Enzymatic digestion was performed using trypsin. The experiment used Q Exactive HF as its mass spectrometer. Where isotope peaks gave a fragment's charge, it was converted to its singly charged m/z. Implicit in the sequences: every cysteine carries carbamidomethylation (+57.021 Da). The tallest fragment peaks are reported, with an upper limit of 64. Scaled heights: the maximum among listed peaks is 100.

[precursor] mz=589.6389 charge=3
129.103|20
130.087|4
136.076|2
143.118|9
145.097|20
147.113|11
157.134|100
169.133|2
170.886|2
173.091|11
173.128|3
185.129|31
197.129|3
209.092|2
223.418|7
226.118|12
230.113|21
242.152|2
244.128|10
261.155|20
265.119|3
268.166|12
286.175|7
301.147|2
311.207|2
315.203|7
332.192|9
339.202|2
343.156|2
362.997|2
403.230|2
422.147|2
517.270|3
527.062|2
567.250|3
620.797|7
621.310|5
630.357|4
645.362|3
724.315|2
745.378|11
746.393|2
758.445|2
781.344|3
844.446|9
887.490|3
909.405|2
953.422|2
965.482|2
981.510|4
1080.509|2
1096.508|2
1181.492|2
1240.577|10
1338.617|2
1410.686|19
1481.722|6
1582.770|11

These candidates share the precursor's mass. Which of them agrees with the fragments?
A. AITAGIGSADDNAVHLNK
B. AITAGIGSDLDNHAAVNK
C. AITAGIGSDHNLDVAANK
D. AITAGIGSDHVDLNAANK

Choice D (AITAGIGSDHVDLNAANK).

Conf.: secure
Interpreted peaks: 129.103: y1-H2O; 130.087: y1-NH3; 145.097: internal TA-CO; 147.113: y1; 157.134: a2; 173.091: internal TA; 185.129: b2; 230.113: internal TAG; 244.128: y2-NH3; 261.155: y2; 268.166: b3-H2O; 286.175: b3; 332.192: y3; 339.202: b4-H2O; 403.230: y4; 517.270: y5; 620.797: y12^2+; 630.357: y6; 745.378: y7; 844.446: y8; 981.510: y9; 1240.577: y12; 1410.686: y14; 1481.722: y15; 1582.770: y16